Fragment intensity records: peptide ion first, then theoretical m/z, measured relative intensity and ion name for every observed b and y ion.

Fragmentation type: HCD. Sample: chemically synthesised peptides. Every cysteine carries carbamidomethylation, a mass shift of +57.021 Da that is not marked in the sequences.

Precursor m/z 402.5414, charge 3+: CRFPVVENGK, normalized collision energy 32
147.113	80	y1
159.073	10	b2^2
204.134	130	y2
232.607	70	b3^2
281.134	30	b4^2
317.139	210	b2
318.177	210	y3
447.220	150	y4
464.207	999	b3
546.288	340	y5
561.260	10	b4
645.357	30	y6
660.329	170	b5

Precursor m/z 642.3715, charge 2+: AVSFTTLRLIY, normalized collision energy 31
171.113	719	b2
182.081	260	y1
258.145	270	b3
295.165	110	y2
438.751	210	b8^2
495.293	30	b9^2
506.261	40	b5
564.350	150	y4
677.434	210	y5
778.482	440	y6
876.494	170	b8
879.530	849	y7
989.578	410	b9
1026.598	300	y8
1102.662	140	b10
1113.630	999	y9

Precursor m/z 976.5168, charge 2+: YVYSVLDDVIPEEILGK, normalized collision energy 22
204.134	110	y2
263.139	110	b2
317.218	110	y3
426.202	80	b3
430.302	40	y4
513.234	80	b4
559.345	20	y5
612.303	130	b5
688.388	10	y6
725.387	120	b6
785.440	999	y7
840.414	70	b7
845.451	160	y15^2
898.524	290	y8
955.441	80	b8
997.593	70	y9
1054.509	160	b9
1112.620	100	y10
1167.593	220	b10
1227.647	280	y11
1340.731	390	y12
1439.799	60	y13
1526.831	70	y14
1635.815	20	b14
1689.895	30	y15
1748.899	20	b15

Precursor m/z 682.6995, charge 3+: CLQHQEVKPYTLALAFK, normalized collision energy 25
147.113	222	y1
274.122	111	b2
294.181	111	y2
512.297	999	y9^2
576.345	333	y10^2
625.879	222	y11^2
754.430	111	y13^2
763.471	222	y7
784.898	111	b13^2
796.341	444	b6
822.959	444	y14^2
876.959	222	b15^2
886.988	333	y15^2
895.409	999	b7
926.535	111	y8
1023.504	111	b8
1023.587	999	y9

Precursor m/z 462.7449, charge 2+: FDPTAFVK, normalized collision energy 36
147.113	739	y1
246.181	420	y2
263.103	350	b2
331.697	450	y6^2
389.211	709	y7^2
393.250	340	y3
464.287	529	y4
532.240	110	b5
565.334	879	y5
662.387	999	y6
777.414	110	y7

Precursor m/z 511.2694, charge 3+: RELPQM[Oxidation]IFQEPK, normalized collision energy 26
147.113	40	y1
244.166	320	y2
248.648	80	b4^2
286.151	60	b2
312.677	320	b5^2
324.671	60	y5^2
373.208	60	y3
381.213	50	y6^2
386.195	729	b6^2
399.235	859	b3
442.737	30	b7^2
454.731	80	y7^2
496.288	50	b4
501.267	200	y4
516.271	10	b8^2
567.287	100	y9^2
624.346	669	b5
648.335	999	y5
761.419	699	y6
771.382	380	b6
884.466	90	b7
908.455	340	y7
1036.513	20	y8

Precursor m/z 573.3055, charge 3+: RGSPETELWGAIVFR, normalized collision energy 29
175.119	50	y1
267.674	10	y4^2
322.187	60	y2
379.177	20	b7^2
421.256	160	y3
424.742	60	y7^2
435.719	20	b8^2
527.257	120	b5
528.759	100	b9^2
534.340	160	y4
557.270	70	b10^2
605.377	160	y5
628.305	80	b6
662.398	999	y6
757.348	719	b7
848.478	519	y7
870.432	659	b8
961.562	70	y8
1056.511	20	b9
1113.532	30	b10
1184.569	50	b11

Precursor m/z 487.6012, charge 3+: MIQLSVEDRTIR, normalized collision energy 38
175.119	539	y1
245.132	130	b2
273.180	480	y4^2
288.203	70	y2
330.693	270	y5^2
373.190	80	b3
389.251	130	y3
395.214	100	y6^2
444.749	110	y7^2
486.274	10	b4
488.265	589	y8^2
544.807	719	y9^2
573.307	20	b5
608.836	999	y10^2
660.379	30	y5
665.378	330	y11^2
789.421	30	y6
801.417	50	b7
888.490	20	y7
975.522	40	y8
1088.606	10	y9

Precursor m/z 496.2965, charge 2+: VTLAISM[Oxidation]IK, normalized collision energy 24
147.113	30	y1
201.123	529	b2
260.197	20	y2
304.178	10	y5^2
314.207	70	b3
385.245	170	b4
396.238	290	y7^2
407.232	40	y3
446.762	90	y8^2
494.264	320	y4
498.329	50	b5
607.348	490	y5
678.385	739	y6
791.470	999	y7
892.517	210	y8

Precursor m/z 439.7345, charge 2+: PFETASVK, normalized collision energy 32
147.113	420	y1
245.128	320	b2
246.181	200	y2
333.213	230	y3
374.171	150	b3
391.208	10	y7^2
404.250	140	y4
475.219	70	b4
505.298	310	y5
546.256	50	b5
633.288	50	b6
634.341	739	y6
781.409	999	y7

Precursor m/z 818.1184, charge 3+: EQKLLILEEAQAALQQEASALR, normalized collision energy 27
175.119	190	y1
258.108	70	b2
288.203	120	y2
359.240	180	y3
387.709	30	y7^2
446.272	330	y4
451.738	80	y8^2
484.295	30	b8^2
499.287	80	b4
508.280	80	y9^2
517.309	380	y5
543.799	40	y10^2
548.816	70	b9^2
579.317	30	y11^2
584.335	80	b10^2
612.372	140	b5
643.347	40	y12^2
646.352	509	y6
648.364	120	b11^2
678.865	20	y13^2
683.882	160	b12^2
719.401	130	b13^2
725.456	180	b6
774.410	879	y7
775.943	20	b14^2
838.540	110	b7
839.972	20	b15^2
902.469	999	y8
904.002	20	b16^2
967.582	90	b8
1004.042	20	b18^2
1015.553	719	y9
1086.590	679	y10
1096.625	80	b9
1098.123	20	y20^2
1157.627	390	y11
1167.662	90	b10
1285.686	130	y12
1295.721	50	b11
1356.723	30	y13
1366.758	50	b12
1437.795	80	b13
1550.879	40	b14